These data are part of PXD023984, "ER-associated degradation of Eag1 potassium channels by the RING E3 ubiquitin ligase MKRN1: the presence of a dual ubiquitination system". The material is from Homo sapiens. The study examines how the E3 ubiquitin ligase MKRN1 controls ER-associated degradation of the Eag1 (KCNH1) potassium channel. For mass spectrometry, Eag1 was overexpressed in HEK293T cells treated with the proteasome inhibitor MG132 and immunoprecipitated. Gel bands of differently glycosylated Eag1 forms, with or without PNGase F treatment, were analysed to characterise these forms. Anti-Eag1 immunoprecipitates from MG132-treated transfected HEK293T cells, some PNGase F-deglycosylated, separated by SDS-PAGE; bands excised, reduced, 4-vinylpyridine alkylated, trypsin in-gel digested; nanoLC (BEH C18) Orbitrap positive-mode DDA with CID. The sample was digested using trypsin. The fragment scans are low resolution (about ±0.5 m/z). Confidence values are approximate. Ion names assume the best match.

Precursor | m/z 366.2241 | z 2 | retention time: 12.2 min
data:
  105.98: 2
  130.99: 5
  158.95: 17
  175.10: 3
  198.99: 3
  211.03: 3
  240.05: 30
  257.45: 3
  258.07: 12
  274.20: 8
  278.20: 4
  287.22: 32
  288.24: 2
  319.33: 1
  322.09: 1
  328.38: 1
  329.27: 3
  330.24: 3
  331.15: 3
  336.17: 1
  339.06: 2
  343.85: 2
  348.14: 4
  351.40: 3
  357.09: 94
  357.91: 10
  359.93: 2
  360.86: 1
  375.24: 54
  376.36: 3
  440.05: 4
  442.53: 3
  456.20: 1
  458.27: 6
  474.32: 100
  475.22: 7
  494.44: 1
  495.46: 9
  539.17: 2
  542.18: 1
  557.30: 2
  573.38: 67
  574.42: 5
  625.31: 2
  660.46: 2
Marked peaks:
| m/z | ion |
|---|---|
| 175.10 | y1 +R |
| 274.20 | y2 +V |
| 375.24 | y3 +T |
| 474.32 | y4 +V |
| 573.38 | y5 +V |
| 287.22 | y5(2+) |
| 158.95 | b2 +AS |
| 258.07 | b3 +V |
| 458.27 | b5 +VT |
| 557.30 | b6 +V |
| 240.05 | b3-H2O |
| 130.99 | a2 |
| 329.27 | a4 |
| 357.09 | p-H2O(2+) |
| 376.36 | y3 iso1 |
| 475.22 | y4 iso1 |
| 574.42 | y5 iso1 |
Leading candidate: ASVVTVR (confidence 0.95)
Modified residues: none; Monoisotopic mass: 730.4337 Da; Error: -0.1 ppm; Explained intensity: 86%; Bonds covered: 5 of 6; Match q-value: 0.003; Protein match: Voltage-gated delayed rectifier potassium channel KCNH1 (KCNH1, O95259); Residues: 785-791; Taxon: Homo sapiens; Measured neutral mass: 730.434 Da; Residues the ladder does not order: A1-S2